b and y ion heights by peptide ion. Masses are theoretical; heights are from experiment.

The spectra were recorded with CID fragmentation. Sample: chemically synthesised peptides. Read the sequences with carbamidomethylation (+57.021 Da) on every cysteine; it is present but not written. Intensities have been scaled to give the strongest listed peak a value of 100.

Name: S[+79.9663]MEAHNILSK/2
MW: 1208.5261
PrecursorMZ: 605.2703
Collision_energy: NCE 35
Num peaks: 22
234.145 38 y2
299.046 11 b2
347.229 30 y3
356.211 4 y6++
375.617 3 b6++
391.730 19 y7++
428.089 30 b3
432.160 2 b7++
456.251 52 y8++
460.313 14 y4
488.702 4 b8++
499.126 7 b4
521.771 100 y9++
574.356 47 y5
636.185 12 b5
711.415 61 y6
750.228 5 b6
782.452 88 y7
863.312 21 b7
911.495 16 y8
976.396 29 b8
1063.428 8 b9

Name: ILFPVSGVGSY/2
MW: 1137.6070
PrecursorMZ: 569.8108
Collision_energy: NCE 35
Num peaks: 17
182.081 41 y1
227.175 23 b2
269.113 7 y2
326.135 52 y3
374.244 64 b3
425.203 11 y4
471.297 17 b4
482.225 29 y5
570.365 2 b5
657.397 29 b6
668.325 5 y7
714.419 6 b7
765.378 100 y8
813.487 74 b8
870.508 8 b9
912.446 9 y9
957.540 65 b10

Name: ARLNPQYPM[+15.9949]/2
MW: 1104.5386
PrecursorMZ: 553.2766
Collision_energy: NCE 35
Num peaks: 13
166.053 2 y1
263.106 72 y2
341.230 3 b3
422.227 2 b7++
426.169 22 y3
455.272 37 b4
470.754 9 b8++
517.758 2 y8++
651.281 31 y5
680.384 20 b6
765.324 3 y6
843.447 100 b7
878.408 2 y7

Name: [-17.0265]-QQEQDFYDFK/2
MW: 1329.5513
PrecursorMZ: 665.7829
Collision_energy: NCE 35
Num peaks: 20
240.098 7 b2
294.181 100 y2
360.174 1 y5++
369.140 10 b3
409.208 37 y3
417.687 1 y6++
481.716 2 y7++
497.199 12 b4
546.238 9 y8++
572.271 47 y4
610.267 2 y9++
612.226 38 b5
719.340 20 y5
759.294 37 b6
834.367 36 y6
922.358 28 b7
962.425 10 y7
1037.385 5 b8
1091.468 3 y8
1184.453 7 b9

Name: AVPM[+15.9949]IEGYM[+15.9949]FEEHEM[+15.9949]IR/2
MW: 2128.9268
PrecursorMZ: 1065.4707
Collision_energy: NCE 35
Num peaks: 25
435.238 1 y3
528.285 1 b5
564.281 2 y4
657.328 2 b6
701.340 4 y5
737.310 1 y11++
801.832 2 y12++
830.383 6 y6
858.374 3 y13++
877.412 2 b8
959.425 3 y7
978.415 1 b16++
980.418 100 y15++
1024.448 14 b9
1029.952 4 y16++
1106.494 4 y8
1171.516 1 b10
1253.529 2 y9
1300.559 2 b11
1416.592 2 y10
1429.601 2 b12
1473.614 8 y11
1566.660 1 b13
1602.656 4 y12
1715.740 2 y13

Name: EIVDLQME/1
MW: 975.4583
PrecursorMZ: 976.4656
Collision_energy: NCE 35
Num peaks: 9
342.202 2 b3
407.159 9 y3
457.229 8 b4
520.244 4 y4
570.313 22 b5
635.271 8 y5
698.372 76 b6
734.339 16 y6
829.412 100 b7

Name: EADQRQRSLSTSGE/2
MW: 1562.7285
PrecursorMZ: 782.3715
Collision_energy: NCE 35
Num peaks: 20
292.114 1 y3
393.162 1 y4
442.720 2 b7++
444.173 1 b4
480.194 2 y5
486.236 1 b8++
542.778 2 b9++
560.789 6 y10++
586.294 1 b10++
600.274 3 b5
624.818 100 y11++
636.818 2 b11++
680.310 3 y7
682.332 2 y12++
708.845 2 b13++
717.850 14 y13++
728.332 1 b6
836.411 2 y8
884.433 1 b7
964.469 3 y9

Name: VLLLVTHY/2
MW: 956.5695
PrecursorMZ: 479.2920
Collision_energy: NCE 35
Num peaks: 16
182.081 8 y1
213.160 42 b2
319.140 6 y2
326.244 24 b3
373.216 11 y6++
388.755 7 b7++
420.188 22 y3
429.758 2 y7++
439.328 23 b4
519.256 39 y4
538.396 13 b5
632.340 38 y5
639.444 3 b6
745.424 100 y6
776.503 20 b7
858.508 3 y7